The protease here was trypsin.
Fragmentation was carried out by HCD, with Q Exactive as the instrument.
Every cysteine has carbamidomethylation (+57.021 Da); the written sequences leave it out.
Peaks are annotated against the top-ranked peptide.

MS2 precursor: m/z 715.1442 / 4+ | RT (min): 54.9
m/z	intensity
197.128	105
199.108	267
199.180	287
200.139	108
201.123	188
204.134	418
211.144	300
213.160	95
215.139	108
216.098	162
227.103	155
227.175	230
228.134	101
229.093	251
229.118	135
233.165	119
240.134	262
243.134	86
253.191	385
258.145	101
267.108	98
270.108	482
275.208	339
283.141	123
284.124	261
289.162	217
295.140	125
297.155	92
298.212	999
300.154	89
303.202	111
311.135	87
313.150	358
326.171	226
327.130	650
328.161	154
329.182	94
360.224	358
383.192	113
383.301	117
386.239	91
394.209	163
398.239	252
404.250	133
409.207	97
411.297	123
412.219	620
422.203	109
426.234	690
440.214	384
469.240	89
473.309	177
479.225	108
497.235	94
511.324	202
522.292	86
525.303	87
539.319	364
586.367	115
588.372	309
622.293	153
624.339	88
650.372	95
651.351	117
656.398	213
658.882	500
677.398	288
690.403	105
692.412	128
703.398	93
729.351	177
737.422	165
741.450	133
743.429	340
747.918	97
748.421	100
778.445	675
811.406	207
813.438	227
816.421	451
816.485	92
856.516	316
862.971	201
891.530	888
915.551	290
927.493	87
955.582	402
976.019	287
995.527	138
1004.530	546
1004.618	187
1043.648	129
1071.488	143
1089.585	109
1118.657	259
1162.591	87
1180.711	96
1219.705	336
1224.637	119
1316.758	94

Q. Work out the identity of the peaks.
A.
ion	m/z
int(GIG)	228.13
int(PGD)	270.11
y2	275.21
int(GPE)	284.12
b3	298.21
int(LDA)	300.15
int(PEV)	326.17
int(PGDG)	327.13
int(LPGD)	383.19
a4	383.30
y3-18	386.24
y3	404.25
b4	411.30
int(PGDGI)	440.21
int(PGDGIG)	497.24
y5	588.37
y12(2+)	690.40
y6	703.40
b8	737.42
y13(2+)	747.92
y13(2+) 13C	748.42
y14(2+)	813.44
y23(3+)	816.42
y7	816.49
y15(2+)	862.97
y8	915.55
y16(2+)	927.49
y17(2+)	976.02
y18-18(2+)	995.53
y18(2+)	1004.53
y9	1043.65
y20(2+)	1089.59
b23-17(2+)	1162.59
y10	1180.71

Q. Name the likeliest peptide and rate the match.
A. IAILPGDGIGPEVMDQAHKVLDAIEKK - 0.99

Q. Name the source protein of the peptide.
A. 3-isopropylmalate dehydrogenase (leuB, B6ELJ9), residues 8 to 34.

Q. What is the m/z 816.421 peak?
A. The signal at m/z 816.421 corresponds to y23(3+), namely the last 23 residues (PGDGIGPEVMDQAHKVLDAIEKK), charge 3+.

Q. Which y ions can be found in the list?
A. y2, y3, y5, y6, y7, y8, y9, y10, y12, y13, y14, y15, y16, y17, y18, y20 and y23.

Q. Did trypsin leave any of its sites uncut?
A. 2, C-terminal to K19 and K26.